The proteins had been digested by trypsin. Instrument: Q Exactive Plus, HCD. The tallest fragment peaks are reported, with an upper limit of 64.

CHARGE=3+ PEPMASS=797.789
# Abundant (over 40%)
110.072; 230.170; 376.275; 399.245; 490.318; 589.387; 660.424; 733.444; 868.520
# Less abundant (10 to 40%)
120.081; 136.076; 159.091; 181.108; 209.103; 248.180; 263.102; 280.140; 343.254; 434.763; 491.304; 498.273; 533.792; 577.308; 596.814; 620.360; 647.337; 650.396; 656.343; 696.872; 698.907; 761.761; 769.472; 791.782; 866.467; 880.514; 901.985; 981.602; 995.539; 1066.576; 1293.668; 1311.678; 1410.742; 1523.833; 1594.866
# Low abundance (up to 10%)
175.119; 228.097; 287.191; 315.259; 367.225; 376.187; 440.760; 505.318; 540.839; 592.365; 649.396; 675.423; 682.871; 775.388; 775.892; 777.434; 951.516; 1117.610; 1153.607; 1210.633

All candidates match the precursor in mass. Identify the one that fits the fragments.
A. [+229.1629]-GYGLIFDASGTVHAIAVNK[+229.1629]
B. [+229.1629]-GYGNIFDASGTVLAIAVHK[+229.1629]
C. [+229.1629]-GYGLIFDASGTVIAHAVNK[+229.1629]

The answer is C.

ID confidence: 99%
Fragment annotation:
- 376.275: y1+
- 490.318: y2+
- 589.387: y3+
- 660.424: y4+
- 399.245: y5++
- 868.520: y6+
- 434.763: y6++
- 981.602: y7+
- 491.304: y7++
- 540.839: y8++
- 698.907: y12++
- 287.191: b1+
- 620.360: b4+
- 733.444: b5+
- 880.514: b6+
- 995.539: b7+
- 1066.576: b8+
- 1153.607: b9+
- 1210.633: b10+
- 1311.678: b11+
- 1410.742: b12+
- 1523.833: b13+
- 1594.866: b14+
- 866.467: b15++
- 901.985: b16++
- 951.516: b17++
- 1293.668: b11-H2O+
- 592.365: a4+
- 791.782: precursor-H2O+++
- 181.108: AH-CO internal
- 209.103: AH internal
- 263.102: FD internal
- 280.140: AHA internal
- 376.187: IFD internal
- 110.072: imm H
- 120.081: imm F
- 136.076: imm Y
- 230.170: whole tag